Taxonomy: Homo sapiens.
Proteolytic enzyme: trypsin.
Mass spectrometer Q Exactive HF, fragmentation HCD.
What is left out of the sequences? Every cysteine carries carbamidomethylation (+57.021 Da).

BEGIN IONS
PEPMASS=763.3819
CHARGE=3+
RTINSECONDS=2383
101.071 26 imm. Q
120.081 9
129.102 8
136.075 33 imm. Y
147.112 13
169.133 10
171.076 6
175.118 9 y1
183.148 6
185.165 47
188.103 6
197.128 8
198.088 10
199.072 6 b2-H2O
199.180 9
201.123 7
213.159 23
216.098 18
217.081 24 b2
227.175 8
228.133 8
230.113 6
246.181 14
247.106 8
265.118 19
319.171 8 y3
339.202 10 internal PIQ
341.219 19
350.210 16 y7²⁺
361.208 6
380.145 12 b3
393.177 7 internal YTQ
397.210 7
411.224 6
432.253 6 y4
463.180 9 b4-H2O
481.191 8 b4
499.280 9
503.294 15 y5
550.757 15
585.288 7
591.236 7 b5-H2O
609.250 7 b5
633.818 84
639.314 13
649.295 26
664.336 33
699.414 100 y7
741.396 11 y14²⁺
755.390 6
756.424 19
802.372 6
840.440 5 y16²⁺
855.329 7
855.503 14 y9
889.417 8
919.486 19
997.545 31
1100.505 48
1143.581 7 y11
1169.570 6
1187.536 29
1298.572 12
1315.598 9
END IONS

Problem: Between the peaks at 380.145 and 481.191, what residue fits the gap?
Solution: The observed gap, 101.046, agrees with the residue mass of threonine (T), 101.048.

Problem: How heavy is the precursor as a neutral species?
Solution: 2287.124 Da, which is the difference m/z − 1.00728 multiplied by 3.

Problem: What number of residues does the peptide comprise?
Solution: It contains 21 residues.

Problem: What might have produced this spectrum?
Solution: SEYTQPTPIQCQGVPVALSGR
Est. probability: 0.99
Alternatives: n/a

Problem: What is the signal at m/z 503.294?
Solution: m/z 503.294 is identified as y5, representing the last 5 residues (ALSGR), charge 1+.

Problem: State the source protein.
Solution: ATP-dependent RNA helicase DDX42 (DDX42, Q86XP3), residues 271 to 291.

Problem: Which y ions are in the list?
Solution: y1, y3, y4, y5, y7, y9, y11, y14 and y16.

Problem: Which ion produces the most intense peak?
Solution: That's y7 at m/z 699.414, in other words the last 7 residues (PVALSGR), charge 1+.